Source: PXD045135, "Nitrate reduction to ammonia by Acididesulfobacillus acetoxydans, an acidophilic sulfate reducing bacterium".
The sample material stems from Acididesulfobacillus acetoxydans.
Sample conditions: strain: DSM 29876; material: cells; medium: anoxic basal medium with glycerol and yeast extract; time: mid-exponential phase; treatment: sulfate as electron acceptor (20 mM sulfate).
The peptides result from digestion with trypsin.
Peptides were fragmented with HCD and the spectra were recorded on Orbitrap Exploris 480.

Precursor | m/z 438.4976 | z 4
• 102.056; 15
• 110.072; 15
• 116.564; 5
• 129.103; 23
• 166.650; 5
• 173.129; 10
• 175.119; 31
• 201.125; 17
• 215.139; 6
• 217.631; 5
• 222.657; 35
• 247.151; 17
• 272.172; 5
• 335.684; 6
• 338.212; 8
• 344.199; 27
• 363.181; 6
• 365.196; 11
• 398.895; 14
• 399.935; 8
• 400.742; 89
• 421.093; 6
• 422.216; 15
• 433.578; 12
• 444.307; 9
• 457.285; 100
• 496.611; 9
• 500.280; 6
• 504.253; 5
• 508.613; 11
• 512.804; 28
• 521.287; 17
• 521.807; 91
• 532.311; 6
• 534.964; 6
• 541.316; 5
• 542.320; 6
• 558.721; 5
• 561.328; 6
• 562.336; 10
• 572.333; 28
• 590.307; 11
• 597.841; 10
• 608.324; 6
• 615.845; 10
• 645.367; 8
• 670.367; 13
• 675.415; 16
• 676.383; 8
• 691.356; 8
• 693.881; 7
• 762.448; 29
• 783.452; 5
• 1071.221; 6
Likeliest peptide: NLHGVSTEILQDLRR
Estimated confidence: 99%
Modified residues: none | Chemical formula: C74H127N25O24 | Monoisotopic mass: 1749.9486 Da | Explained intensity: 67% | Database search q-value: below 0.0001 | From protein: Uncharacterized protein (DEACI_0702, A0A8S0VVS3) | Residues: 73-87 | Precursor neutral mass: 1749.961 Da | Stretches of unproven order: N1-L2, Q11-D12, L13-R14
Peak labels:
- 457.285: y7²⁺
- 521.807: y8²⁺
- 400.742: y6²⁺
- 222.657: y3²⁺
- 175.119: y1
- 512.804: y8-H2O²⁺
- 572.333: y9²⁺
- 344.199: y5²⁺
- 521.287: b5
- 422.216: b4
- 110.072: Imm-H
- 102.056: Imm-E
- 670.367: y5-NH3
- 365.196: b3
- 508.613: y13³⁺
- 590.307: b6-H2O
- 615.845: y10²⁺
- 444.307: y3
- 691.356: b7-H2O
- 608.324: b6
- 335.684: y5-NH3²⁺
- 783.452: y6-NH3
- 504.253: b5-NH3
- 541.316: y4-H2O